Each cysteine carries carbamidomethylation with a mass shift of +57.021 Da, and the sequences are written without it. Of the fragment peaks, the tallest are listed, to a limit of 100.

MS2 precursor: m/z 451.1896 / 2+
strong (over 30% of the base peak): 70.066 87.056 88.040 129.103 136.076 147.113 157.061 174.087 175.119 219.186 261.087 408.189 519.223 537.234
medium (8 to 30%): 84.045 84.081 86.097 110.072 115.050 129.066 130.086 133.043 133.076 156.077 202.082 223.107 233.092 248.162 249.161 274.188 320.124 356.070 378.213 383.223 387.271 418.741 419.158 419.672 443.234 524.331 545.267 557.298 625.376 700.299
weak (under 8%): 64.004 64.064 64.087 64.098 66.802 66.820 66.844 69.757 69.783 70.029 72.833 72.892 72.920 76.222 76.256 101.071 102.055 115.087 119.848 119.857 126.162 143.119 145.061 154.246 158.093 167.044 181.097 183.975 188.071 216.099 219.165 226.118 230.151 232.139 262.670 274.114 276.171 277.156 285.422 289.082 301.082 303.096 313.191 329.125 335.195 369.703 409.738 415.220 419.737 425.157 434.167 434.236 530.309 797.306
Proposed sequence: NSYECTK (prob. 0.99)
Modified residues: only the fixed ones
Elemental formula: C36H56N10O15S
Precursor mass error: -0.1 ppm
Explained intensity: 38%
Bonds covered: 5 of 6
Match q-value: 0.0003
Measured neutral mass: 900.365 Da
Residues whose order the peaks leave open: N1-S2
Annotation: imm(E-H2O) 84.045 | imm(K-NH3) 84.081 | a1 87.056 | imm(E) 102.055 | y1-H2O 129.103 | y1-NH3 130.086 | imm(C(cam)) 133.043 | imm(Y) 136.076 | y1 147.113 | a2 174.087 | b2 202.082 | y2-H2O 230.151 | y2 248.162 | y3 408.189 | y4-H2O 519.223 | y4 537.234 | y5 700.299

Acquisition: The sample was obtained from Drosophila melanogaster. Protein digestion was performed with trypsin. The mass spectrometer used was Q Exactive HF, with HCD as the fragmentation method.